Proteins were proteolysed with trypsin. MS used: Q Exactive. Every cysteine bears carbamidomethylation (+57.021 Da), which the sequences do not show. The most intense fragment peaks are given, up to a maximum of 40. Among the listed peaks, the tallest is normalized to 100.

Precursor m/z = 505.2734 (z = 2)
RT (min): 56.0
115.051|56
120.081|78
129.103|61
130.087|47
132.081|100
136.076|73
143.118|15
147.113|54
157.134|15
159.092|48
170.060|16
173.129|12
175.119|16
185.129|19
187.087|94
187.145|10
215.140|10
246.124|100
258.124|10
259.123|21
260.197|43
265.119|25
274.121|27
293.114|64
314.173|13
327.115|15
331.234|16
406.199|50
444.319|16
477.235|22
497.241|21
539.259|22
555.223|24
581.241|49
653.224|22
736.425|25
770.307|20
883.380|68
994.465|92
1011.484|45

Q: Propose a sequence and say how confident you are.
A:
#1 SWYELAIK [confident, 99%]

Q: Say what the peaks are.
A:
147.11	y1
260.20	y2
331.23	y3
444.32	y4
736.43	y6
274.12	b2
129.10	y1-H2O
130.09	y1-NH3
246.12	a2
314.17	internal ELA
406.20	internal YEL
477.24	internal YELA
136.08	Imm-Y
159.09	Imm-W